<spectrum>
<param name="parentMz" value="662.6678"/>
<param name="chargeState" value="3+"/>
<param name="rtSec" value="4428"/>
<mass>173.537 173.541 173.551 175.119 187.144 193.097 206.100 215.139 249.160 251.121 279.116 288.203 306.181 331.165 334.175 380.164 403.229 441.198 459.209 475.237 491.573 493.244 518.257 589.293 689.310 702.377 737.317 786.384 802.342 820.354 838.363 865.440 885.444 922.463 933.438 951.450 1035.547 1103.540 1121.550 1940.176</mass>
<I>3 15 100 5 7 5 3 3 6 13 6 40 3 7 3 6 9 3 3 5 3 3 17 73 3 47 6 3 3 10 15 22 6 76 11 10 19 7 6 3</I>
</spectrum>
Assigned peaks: [(175.12, "y(1) +R"), (288.20, "y(2) +L"), (403.23, "y(3) +D"), (518.26, "y(4) +D"), (589.29, "y(5) +A"), (702.38, "y(6) +I"), (865.44, "y(7) +Y"), (922.46, "y(8) +G"), (1035.55, "y(9) +L"), (279.12, "b(2) +MF"), (380.16, "b(3) +T"), (493.24, "b(4) +L"), (737.32, "b(6) +ED"), (838.36, "b(7) +T"), (951.45, "b(8) +L"), (1121.55, "b(10) +LG"), (475.24, "b(4)-H2O"), (820.35, "b(7)-H2O"), (933.44, "b(8)-H2O"), (1103.54, "b(10)-H2O"), (251.12, "a(2)"), (187.14, "int TL-CO"), (215.14, "int TL"), (334.18, "int LGY"), (459.21, "int TLED")]
Best match: MFTLEDTLLGYIADDLR - firm, 99%
Elemental formula: C89H140N20O29S; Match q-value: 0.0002; Taxon: Mus musculus; Observed mass: 1984.982 Da; Residues whose order the peaks leave open: M1-F2, E5-D6

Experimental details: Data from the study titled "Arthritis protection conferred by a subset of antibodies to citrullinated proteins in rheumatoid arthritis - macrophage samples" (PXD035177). The sample was sourced from Mus musculus. Conditions of this sample: material: macrophage protein extract; treatment: LPS stimulation overnight; dose: 500 ng/ml LPS; extract: immunoprecipitation with biotinylated monoclonal antibody. Protein digestion was performed with trypsin. Instrument used: Orbitrap Fusion Lumos. Fragmentation used: HCD.